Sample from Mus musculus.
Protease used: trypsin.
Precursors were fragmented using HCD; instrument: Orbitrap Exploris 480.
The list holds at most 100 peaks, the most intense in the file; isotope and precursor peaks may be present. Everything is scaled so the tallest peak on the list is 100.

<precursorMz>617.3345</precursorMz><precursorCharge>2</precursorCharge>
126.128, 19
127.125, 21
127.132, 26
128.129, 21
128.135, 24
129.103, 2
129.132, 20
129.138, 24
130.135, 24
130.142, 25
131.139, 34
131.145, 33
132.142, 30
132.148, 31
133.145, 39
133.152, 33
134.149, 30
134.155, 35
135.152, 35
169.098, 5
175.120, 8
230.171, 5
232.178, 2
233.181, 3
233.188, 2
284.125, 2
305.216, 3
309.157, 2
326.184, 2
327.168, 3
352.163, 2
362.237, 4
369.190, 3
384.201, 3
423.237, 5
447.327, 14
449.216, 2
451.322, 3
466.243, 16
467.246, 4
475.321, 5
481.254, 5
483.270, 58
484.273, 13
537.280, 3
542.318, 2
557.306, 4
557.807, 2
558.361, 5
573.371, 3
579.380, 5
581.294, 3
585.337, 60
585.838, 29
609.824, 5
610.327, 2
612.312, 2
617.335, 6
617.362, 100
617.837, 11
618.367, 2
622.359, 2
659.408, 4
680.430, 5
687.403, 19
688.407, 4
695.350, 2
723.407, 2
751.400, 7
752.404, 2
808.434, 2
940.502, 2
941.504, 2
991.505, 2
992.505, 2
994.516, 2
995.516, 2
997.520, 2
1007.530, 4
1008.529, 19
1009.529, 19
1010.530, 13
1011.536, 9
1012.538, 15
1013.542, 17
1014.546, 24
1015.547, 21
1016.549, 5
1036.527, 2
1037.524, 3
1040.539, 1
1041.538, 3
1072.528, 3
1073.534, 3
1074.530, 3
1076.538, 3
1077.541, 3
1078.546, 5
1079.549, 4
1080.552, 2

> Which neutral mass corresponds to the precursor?
1232.654 Da, calculated as (m/z − 1.00728) × 2.

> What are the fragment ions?
175.12: y1; 483.27: y4; 612.31: y5; 362.24: b1; 475.32: b2; 622.36: b3; 751.40: b4; 369.19: y3-NH3; 466.24: y4-NH3; 695.35: y6-CH4SO; 808.43: y7-CH4SO; 558.36: b3-CH4SO; 687.40: b4-CH4SO; 1041.54: b7-H2O; 447.33: a2; 723.41: a4; 585.34: p-CH4SO^2+; 617.34: p^2+; 309.16: int(PPN); 305.22: cleaved tag; 126.13: reporter; 127.13: reporter; 127.13: reporter; 128.13: reporter; 128.14: reporter; 129.13: reporter; 129.14: reporter; 130.14: reporter; 130.14: reporter; 131.14: reporter; 131.15: reporter; 132.14: reporter; 132.15: reporter; 133.15: reporter; 133.15: reporter; 134.15: reporter; 134.16: reporter; 135.15: reporter; 467.25: y4-NH3 isotope; 484.27: y4 isotope; 585.84: p-CH4SO^2+ isotope; 688.41: b4-CH4SO isotope; 752.40: b4 isotope

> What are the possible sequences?
(tmtpro)-GIM(ox)EPPNR, 99%

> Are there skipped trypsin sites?
Zero missed sites.

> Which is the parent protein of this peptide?
Capping protein inhibiting regulator of actin like (Cracdl, E9Q3M9), residues 644 to 651.

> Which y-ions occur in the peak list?
y1, y4 and y5.

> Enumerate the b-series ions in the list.
b1, b2, b3 and b4.